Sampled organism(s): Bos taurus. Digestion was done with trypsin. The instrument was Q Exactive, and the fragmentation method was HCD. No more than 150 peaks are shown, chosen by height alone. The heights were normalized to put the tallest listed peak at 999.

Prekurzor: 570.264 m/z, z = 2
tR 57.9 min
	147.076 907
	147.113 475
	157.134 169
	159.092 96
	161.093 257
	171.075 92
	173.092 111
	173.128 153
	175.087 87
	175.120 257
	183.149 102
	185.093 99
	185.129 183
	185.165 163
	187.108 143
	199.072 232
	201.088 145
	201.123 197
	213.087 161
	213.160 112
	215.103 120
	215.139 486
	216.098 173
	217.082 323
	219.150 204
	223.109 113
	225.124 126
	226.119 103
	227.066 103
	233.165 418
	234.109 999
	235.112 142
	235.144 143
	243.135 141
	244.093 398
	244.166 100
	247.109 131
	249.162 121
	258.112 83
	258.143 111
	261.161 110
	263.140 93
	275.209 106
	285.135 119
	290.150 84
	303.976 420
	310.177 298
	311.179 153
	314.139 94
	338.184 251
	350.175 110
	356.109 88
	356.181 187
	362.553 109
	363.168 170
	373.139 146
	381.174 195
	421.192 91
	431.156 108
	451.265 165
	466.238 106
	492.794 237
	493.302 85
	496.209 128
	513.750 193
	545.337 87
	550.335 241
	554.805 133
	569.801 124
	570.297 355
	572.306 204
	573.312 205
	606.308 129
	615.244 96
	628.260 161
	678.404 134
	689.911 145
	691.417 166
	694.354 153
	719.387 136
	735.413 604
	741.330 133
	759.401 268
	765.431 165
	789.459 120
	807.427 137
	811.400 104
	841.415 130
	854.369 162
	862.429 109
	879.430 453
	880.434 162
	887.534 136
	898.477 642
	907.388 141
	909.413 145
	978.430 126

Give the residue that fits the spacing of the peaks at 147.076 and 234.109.
The peaks are 87.033 apart, matching serine (S) with residue mass 87.032.

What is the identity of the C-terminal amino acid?
Glutamine [Q].

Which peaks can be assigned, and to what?
234.109 y(2), 147.076 y(1), 244.093 b(2), 217.082 y(2)-NH3, 381.174 y(3), 216.098 a(2), 363.168 y(3)-H2O, 628.260 b(6)-H2O, 373.139 b(3), 235.112 y(2) 13C, 227.066 b(2)-NH3, 356.109 b(3)-NH3

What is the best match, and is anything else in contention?
DQETTALFSQ, 0.95
Likely also present: ELYGQVLYR/2 at m/z 570.81, with 175.120 y(1), 243.135 b(2), 338.184 y(2), 451.265 y(3), 550.335 y(4), 735.413 y(6), 898.477 y(7)